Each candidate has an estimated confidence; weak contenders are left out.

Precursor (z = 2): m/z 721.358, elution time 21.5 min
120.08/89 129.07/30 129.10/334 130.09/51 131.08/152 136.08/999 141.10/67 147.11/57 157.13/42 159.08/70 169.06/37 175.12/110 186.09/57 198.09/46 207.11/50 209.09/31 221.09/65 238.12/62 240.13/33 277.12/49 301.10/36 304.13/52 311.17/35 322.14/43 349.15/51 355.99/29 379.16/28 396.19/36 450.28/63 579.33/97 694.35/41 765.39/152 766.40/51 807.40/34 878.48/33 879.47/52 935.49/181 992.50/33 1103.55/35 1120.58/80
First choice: SAYGQGLADEFRK - secure
Elemental formula: C63H96N18O21
Calculated monoisotopic mass: 1440.6997 Da
Intensity explained: 77%
Precursor neutral mass: 1440.701 Da
Residues the ladder does not order: S1-A2, F11-R12
Fragment matches: 136.08 -> imm Y, 129.10 -> y1-H2O, 935.49 -> y8, 131.08 -> a2, 765.39 -> y6, 579.33 -> y4, 120.08 -> imm F, 1120.58 -> y10, 159.08 -> b2, 221.09 -> int YG, 450.28 -> y3, 186.09 -> int GQ, 147.11 -> y1, 304.13 -> b3-H2O, 130.09 -> y1-NH3, 349.15 -> int YGQ, 277.12 -> int EF, 322.14 -> b3, 694.35 -> y5, 1103.55 -> y10-NH3, 878.48 -> y7, 379.16 -> b4

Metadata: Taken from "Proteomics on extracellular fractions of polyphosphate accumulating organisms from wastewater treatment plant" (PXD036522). An enrichment culture of polyphosphate accumulating organisms (dominated by Ca. Accumulibacter and Dechloromonas) was grown in an anaerobic-aerobic sequencing batch reactor simulating enhanced biological phosphate removal. The carbon source was switched to uniformly 13C-labelled acetate for 32 cycles (8 days), and biomass was sampled at the end of aerobic phases to follow 13C incorporation into extracellular polymeric substance proteins and estimate protein turnover. The sample: organism: polyphosphate accumulating organism enrichment (Ca. Accumulibacter, Dechloromonas); material: extracellular polymeric substances of enrichment biomass; treatment: 13C-acetate labelling; medium: mineral medium with acetate and yeast extract; setting: anaerobic-aerobic sequencing batch reactor, end of aerobic phase; extract: alkaline EPS extraction (0.1 M NaOH, 80 °C). The peptides come from proteins digested with trypsin. MS instrument: Q Exactive | fragmentation: HCD.